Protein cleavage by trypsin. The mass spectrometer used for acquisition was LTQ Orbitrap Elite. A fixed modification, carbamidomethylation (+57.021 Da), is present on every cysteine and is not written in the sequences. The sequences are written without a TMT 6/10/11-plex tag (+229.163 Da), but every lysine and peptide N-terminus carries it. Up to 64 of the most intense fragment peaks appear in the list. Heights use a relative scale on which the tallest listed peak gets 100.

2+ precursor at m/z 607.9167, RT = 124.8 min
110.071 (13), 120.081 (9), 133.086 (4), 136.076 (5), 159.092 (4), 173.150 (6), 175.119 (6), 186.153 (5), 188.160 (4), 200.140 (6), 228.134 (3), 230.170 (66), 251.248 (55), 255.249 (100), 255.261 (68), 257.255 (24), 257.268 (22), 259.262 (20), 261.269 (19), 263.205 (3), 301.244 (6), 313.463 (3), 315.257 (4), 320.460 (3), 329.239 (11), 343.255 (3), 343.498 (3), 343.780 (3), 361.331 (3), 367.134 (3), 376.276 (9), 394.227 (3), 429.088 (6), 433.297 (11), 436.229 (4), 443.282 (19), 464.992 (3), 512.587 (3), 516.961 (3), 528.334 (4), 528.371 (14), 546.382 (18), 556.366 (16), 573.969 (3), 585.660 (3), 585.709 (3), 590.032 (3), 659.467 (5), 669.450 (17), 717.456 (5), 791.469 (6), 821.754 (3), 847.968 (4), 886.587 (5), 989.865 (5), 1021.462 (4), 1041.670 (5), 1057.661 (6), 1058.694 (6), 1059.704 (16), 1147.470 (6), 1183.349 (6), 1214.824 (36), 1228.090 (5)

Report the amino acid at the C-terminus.
Lysine, symbol K.

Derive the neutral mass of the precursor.
It comes to 1213.819 Da, via (m/z − 1.00728) × 2.

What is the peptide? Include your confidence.
VNLILGK
Estimated confidence: 0.95

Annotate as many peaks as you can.
intact tag = 230.170 | precursor = 1214.824 | b_2 = 443.282 | y_3 = 546.382 | b_4 = 669.450 | b_3 = 556.366 | a_3 = 528.371 | b_1 = 329.239 | y_2 = 433.297 | y_1 = 376.276 | a_1 = 301.244 | y_6 = 886.587 | y_4 = 659.467

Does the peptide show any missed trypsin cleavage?
None present.

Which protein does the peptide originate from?
Bactericidal permeability-increasing protein (A0A3Q2DMG4), residues 488 to 494; it is shared, with other genes numbering 1.

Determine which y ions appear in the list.
y1, y2, y3, y4 and y6.

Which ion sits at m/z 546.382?
The annotation at m/z 546.382 is y_3, which stands for the last 3 residues (LGK), charge 1+.